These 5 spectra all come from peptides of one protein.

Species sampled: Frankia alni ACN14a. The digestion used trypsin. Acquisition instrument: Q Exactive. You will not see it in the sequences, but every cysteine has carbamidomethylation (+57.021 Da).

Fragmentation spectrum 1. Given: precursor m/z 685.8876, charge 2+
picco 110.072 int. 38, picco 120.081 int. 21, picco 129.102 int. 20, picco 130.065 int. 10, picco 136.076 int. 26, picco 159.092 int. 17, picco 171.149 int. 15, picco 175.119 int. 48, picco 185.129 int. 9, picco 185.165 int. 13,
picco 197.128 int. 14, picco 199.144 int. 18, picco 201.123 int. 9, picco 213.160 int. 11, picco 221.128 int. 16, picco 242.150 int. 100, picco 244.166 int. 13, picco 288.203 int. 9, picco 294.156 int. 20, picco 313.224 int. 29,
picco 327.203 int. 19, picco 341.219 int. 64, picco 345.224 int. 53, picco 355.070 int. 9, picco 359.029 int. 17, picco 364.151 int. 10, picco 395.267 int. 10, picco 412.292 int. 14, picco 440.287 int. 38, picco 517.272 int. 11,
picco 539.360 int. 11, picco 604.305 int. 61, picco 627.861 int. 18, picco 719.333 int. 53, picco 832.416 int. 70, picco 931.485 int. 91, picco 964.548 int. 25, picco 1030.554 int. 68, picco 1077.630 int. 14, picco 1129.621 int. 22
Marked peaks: [(175.119, "y_1"), (288.203, "y_2"), (345.224, "y_3"), (517.272, "y_5"), (604.305, "y_6"), (719.333, "y_7"), (832.416, "y_8"), (931.485, "y_9"), (1030.554, "y_10"), (1129.621, "y_11"), (242.150, "b_3"), (341.219, "b_4"), (440.287, "b_5"), (539.360, "b_6"), (313.224, "a_4"), (412.292, "a_5"), (171.149, "internal VV-CO"), (185.129, "internal AI"), (185.165, "internal IV-CO"), (199.144, "internal VV"), (213.160, "internal IV")]
First choice: GAIVVVLDSGDGLR, very strong, 99%

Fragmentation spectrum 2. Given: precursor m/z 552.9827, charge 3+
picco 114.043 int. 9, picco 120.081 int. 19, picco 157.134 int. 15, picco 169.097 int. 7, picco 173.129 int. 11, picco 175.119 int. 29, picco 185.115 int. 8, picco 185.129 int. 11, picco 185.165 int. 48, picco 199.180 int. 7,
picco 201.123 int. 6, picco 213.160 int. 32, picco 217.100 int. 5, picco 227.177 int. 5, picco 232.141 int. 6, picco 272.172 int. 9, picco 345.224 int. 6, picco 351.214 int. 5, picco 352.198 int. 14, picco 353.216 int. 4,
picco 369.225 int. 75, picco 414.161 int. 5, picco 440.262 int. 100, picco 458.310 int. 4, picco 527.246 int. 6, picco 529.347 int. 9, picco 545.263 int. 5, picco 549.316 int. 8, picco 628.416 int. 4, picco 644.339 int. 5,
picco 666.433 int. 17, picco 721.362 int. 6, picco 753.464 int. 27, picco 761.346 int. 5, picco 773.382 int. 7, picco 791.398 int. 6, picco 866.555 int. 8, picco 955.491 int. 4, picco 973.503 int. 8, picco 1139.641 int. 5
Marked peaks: [(175.119, "y_1"), (272.172, "y_2"), (369.225, "y_3"), (185.115, "y_3²⁺"), (440.262, "y_4"), (666.433, "y_6"), (753.464, "y_7"), (866.555, "y_8"), (1139.641, "y_11"), (213.160, "b_2"), (791.398, "b_8"), (351.214, "y_3-H2O"), (352.198, "y_3-NH3"), (644.339, "b_7-H2O"), (773.382, "b_8-H2O"), (973.503, "b_10-H2O"), (185.165, "a_2"), (157.134, "internal IA-CO"), (169.097, "internal AP"), (173.129, "internal LS-CO"), (185.129, "internal IA"), (199.180, "internal LI-CO"), (201.123, "internal LS"), (227.177, "internal LI"), (120.081, "imm. F")]
First choice: VLFSAGSELSLIAPPR, very strong, 99%

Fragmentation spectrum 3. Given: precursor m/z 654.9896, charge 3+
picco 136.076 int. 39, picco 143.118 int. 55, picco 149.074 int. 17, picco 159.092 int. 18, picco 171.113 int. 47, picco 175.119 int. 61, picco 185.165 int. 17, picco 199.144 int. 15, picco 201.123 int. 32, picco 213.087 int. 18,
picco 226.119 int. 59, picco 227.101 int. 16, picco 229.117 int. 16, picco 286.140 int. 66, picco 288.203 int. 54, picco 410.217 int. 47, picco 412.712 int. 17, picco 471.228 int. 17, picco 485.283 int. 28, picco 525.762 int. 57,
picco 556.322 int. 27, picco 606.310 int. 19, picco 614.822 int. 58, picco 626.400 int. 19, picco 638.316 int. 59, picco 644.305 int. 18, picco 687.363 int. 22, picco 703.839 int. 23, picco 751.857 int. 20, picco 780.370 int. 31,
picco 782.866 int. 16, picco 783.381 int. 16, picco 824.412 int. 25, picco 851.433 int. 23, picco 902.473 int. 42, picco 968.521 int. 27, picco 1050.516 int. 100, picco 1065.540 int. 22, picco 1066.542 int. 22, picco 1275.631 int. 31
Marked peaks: [(175.119, "y_1"), (485.283, "y_5"), (556.322, "y_6"), (687.363, "y_7"), (824.412, "y_8"), (412.712, "y_8²⁺"), (1050.516, "y_10"), (525.762, "y_10²⁺"), (1275.631, "y_12"), (638.316, "y_12²⁺"), (703.839, "y_13²⁺"), (782.866, "y_15²⁺"), (171.113, "b_2"), (286.140, "b_3"), (143.118, "a_2"), (201.123, "internal LS"), (226.119, "internal PQ"), (227.101, "internal PE"), (229.117, "internal LD")]
First choice: GLDLSAMPQPEHMAPAAAR, very strong, 99%

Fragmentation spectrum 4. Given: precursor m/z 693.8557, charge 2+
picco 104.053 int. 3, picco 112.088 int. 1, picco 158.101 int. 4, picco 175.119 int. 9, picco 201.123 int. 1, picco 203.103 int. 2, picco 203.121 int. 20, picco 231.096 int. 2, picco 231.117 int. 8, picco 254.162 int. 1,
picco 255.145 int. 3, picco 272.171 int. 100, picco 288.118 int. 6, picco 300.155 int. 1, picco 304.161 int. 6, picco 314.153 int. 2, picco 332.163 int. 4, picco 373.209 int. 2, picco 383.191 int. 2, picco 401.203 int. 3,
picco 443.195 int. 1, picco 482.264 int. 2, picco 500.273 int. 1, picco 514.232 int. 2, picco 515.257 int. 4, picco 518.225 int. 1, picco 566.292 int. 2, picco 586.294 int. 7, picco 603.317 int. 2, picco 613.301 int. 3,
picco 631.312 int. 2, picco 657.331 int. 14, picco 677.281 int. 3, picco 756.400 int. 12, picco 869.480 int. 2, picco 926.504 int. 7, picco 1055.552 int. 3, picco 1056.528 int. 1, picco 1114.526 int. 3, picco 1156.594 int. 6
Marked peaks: [(175.119, "y_1"), (272.171, "y_2"), (515.257, "y_5"), (586.294, "y_6"), (657.331, "y_7"), (756.400, "y_8"), (869.480, "y_9"), (926.504, "y_10"), (1055.552, "y_11"), (1156.594, "y_12"), (231.117, "b_2"), (332.163, "b_3"), (518.225, "b_5"), (631.312, "b_6"), (254.162, "y_2-H2O"), (255.145, "y_2-NH3"), (314.153, "b_3-H2O"), (443.195, "b_4-H2O"), (613.301, "b_6-H2O"), (203.121, "a_2"), (603.317, "a_6"), (201.123, "internal VT"), (203.103, "internal TE-CO"), (231.096, "internal TE"), (288.118, "internal TEG"), (300.155, "internal EGL"), (401.203, "internal TEGL"), (104.053, "imm. M"), (112.088, "imm. R-NH3")]
First choice: MVTEGLVAAGADPR, very strong, 99%

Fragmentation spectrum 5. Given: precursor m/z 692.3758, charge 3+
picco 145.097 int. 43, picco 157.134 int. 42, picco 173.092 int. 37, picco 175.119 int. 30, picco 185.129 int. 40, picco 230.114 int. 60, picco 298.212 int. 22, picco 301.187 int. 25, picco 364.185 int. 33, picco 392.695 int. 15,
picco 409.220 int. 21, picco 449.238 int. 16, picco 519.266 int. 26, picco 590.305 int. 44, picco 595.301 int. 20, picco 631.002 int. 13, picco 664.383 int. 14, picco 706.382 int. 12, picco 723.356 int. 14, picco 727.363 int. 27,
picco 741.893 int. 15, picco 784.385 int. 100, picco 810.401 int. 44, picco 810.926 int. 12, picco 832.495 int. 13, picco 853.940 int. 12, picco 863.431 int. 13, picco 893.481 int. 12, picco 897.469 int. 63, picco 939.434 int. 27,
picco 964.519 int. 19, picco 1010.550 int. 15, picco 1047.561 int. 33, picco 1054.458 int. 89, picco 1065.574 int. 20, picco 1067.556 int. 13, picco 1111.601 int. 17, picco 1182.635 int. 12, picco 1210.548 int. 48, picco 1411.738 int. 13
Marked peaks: [(175.119, "y_1"), (519.266, "y_4"), (590.305, "y_5"), (727.363, "y_6"), (364.185, "y_6²⁺"), (784.385, "y_7"), (392.695, "y_7²⁺"), (897.469, "y_8"), (449.238, "y_8²⁺"), (1010.550, "y_9"), (1111.601, "y_10"), (1182.635, "y_11"), (1411.738, "y_14"), (706.382, "y_14²⁺"), (741.893, "y_15²⁺"), (853.940, "y_17²⁺"), (631.002, "y_19³⁺"), (185.129, "b_2"), (298.212, "b_3"), (664.383, "b_7"), (893.481, "b_10"), (964.519, "b_11"), (1065.574, "b_12"), (1047.561, "b_12-H2O"), (157.134, "a_2"), (145.097, "internal TA-CO"), (173.092, "internal TA"), (230.114, "internal AGT"), (409.220, "internal LASH")]
First choice: AILASHAGTAATILGHAAWSR, very strong, 99%

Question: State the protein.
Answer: Oxidoreductase (FRAAL5341, Q0REX8).

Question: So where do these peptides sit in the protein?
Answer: GAIVVVLDSGDGLR (41-54), MVTEGLVAAGADPR (215-228), GLDLSAMPQPEHMAPAAAR (229-247), VLFSAGSELSLIAPPR (260-275), AILASHAGTAATILGHAAWSR (423-443).

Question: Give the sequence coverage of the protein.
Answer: Covered residues: 84/578 (15%).